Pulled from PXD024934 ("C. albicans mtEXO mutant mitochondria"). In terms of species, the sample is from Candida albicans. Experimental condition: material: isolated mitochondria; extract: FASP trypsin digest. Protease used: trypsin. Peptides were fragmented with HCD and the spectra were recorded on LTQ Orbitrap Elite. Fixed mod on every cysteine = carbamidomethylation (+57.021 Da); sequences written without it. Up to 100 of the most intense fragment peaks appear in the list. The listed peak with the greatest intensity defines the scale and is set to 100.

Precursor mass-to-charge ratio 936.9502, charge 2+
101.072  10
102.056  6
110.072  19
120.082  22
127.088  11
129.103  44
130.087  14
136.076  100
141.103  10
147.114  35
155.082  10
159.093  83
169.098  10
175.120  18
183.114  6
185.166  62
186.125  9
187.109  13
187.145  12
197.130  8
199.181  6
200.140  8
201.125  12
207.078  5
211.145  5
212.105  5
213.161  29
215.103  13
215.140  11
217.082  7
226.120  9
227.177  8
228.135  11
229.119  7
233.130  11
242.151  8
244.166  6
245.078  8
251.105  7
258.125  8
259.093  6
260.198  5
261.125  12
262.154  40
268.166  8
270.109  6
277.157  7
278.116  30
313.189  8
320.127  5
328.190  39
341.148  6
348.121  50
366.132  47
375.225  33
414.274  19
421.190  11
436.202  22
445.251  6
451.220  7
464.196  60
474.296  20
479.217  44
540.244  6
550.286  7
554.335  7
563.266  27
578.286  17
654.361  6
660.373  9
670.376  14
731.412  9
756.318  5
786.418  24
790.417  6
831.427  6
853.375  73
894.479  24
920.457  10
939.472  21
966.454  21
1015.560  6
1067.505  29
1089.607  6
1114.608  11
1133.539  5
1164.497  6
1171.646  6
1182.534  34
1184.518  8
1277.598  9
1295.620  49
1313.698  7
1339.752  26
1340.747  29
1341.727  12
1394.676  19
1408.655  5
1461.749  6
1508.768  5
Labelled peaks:
  175.120 y1
  262.154 y2
  540.244 y4
  756.318 y6
  853.375 y7
  966.454 y8
  1067.505 y9
  1182.534 y10
  1295.620 y11
  1394.676 y12
  366.132 b3
  479.217 b4
  578.286 b5
  1277.598 y11-H2O
  348.121 b3-H2O
  451.220 a4
  328.190 internal VLD
  102.056 imm. E
  136.076 imm. Y
Match: DSYLVLDTLPSEYDSR 99%
Mass error: +3.7 ppm; Protein: 26S proteasome regulatory subunit 6A (RPT5, A0A1D8PMQ4); Organism: Candida albicans; Order taken from the database: D1-Y3, S11-E12, Y13-D14